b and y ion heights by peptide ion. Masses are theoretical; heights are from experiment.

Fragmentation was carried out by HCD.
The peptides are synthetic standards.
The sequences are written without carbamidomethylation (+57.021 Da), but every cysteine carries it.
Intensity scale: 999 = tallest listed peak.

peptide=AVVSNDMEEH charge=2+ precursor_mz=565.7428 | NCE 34
    156.077:999 "y1"
    171.113:400 "b2"
    285.119:110 "y2"
    414.162:60 "y3"
    545.202:90 "y4"
    660.229:80 "y5"
    774.272:80 "y6"
    861.304:270 "y7"
    960.373:150 "y8"

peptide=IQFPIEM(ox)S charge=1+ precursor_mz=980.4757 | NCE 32
    242.150:340 "b2"
    253.085:90 "y2"
    382.128:230 "y3"
    389.218:130 "b3"
    486.271:60 "b4"
    495.212:40 "y4"
    592.265:999 "y5"
    599.355:20 "b5"
    728.398:50 "b6"
    739.333:370 "y6"

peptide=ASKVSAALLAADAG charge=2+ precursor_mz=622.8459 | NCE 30
    147.076:330 "y2"
    159.076:170 "b2"
    262.103:170 "y3"
    287.171:60 "b3"
    333.140:90 "y4"
    364.719:170 "b8++"
    386.240:140 "b4"
    404.178:110 "y5"
    421.261:709 "b9++"
    456.779:519 "b10++"
    473.272:90 "b5"
    492.298:120 "b11++"
    517.262:80 "y6"
    544.309:120 "b6"
    549.811:110 "b12++"
    615.346:200 "b7"
    630.346:20 "y7"
    728.430:999 "b8"
    841.514:480 "b9"
    912.551:240 "b10"
    983.588:100 "b11"
    1098.615:140 "b12"

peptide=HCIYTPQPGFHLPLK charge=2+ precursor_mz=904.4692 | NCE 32
    147.113:134 "y1"
    260.197:82 "y2"
    298.097:999 "b2"
    357.250:628 "y3"
    411.181:288 "b3"
    470.334:124 "y4"
    574.244:185 "b4"
    607.393:103 "y5"
    669.806:278 "b11++"
    675.292:185 "b5"
    726.348:72 "b12++"
    754.461:41 "y6"
    831.417:51 "b14++"
    835.940:31 "y14++"
    900.403:206 "b7"
    908.535:453 "y8"
    1054.477:31 "b9"
    1133.647:669 "y10"
    1201.546:206 "b10"
    1234.694:165 "y11"
    1338.605:134 "b11"
    1397.758:299 "y12"
    1451.689:165 "b12"
    1510.842:237 "y13"
    1670.872:93 "y14"

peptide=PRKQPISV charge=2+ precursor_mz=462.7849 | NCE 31
    118.086:709 "y1"
    205.118:609 "y2"
    254.161:190 "b2"
    255.661:110 "b4++"
    304.187:799 "b5++"
    360.729:809 "b6++"
    382.256:250 "b3"
    404.245:450 "b7++"
    415.255:160 "y4"
    510.315:999 "b4"
    607.367:100 "b5"
    720.452:519 "b6"
    807.484:120 "b7"

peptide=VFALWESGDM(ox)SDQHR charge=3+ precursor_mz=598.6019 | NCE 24
    175.119:20 "y1"
    247.144:300 "b2"
    312.178:10 "y2"
    318.181:260 "b3"
    431.265:40 "b4"
    440.236:20 "y3"
    481.193:20 "y8++"
    524.709:110 "y9++"
    589.231:190 "y10++"
    617.345:20 "b5"
    642.295:10 "y5"
    682.270:609 "y11++"
    738.812:370 "y12++"
    774.331:999 "y13++"
    789.331:20 "y6"
    847.865:210 "y14++"
    961.379:30 "y8"
    1048.411:80 "y9"
    1177.454:40 "y10"